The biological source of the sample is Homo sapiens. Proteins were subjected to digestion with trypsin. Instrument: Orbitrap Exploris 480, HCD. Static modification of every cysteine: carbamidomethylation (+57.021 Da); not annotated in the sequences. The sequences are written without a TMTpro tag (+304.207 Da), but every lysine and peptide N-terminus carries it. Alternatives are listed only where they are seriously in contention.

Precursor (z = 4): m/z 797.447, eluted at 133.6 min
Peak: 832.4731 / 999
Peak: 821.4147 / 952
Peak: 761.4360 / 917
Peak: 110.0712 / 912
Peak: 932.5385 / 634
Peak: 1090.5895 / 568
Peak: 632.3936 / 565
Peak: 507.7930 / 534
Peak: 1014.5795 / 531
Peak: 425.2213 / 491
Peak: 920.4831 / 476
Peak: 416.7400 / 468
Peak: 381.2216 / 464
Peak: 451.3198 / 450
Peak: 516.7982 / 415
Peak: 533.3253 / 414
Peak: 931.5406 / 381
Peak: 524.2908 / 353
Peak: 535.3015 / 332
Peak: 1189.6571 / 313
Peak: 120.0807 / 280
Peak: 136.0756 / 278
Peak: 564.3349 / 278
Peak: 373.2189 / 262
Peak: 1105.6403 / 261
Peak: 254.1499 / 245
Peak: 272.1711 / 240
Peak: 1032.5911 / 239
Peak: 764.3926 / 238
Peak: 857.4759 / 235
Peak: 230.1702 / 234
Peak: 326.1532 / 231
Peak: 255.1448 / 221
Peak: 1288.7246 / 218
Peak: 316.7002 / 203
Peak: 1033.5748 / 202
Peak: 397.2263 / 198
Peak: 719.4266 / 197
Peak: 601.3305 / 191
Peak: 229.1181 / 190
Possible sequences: {"EVVEAVTIVETPPMVVVGIVGYVETPR": "99%"}
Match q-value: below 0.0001; From protein: Large ribosomal subunit protein uL3 (RPL3, P39023)
Marked peaks: {"136.08": "immonium Y", "229.12": "int(VE)", "255.14": "y2-NH3+", "272.17": "y2+", "326.15": "int(PPM)", "373.22": "y3+", "425.22": "int(PPMV)", "524.29": "int(PPMVV)", "533.33": "b2+", "601.33": "y5+", "632.39": "b3+", "761.44": "b4+", "764.39": "y6+", "821.41": "y7+", "832.47": "b5+", "920.48": "y8+", "931.54": "b6+", "1014.58": "b7-H2O+", "1032.59": "b7+", "1033.57": "y9+", "1090.59": "y10+", "1189.66": "y11+", "1288.72": "y12+"}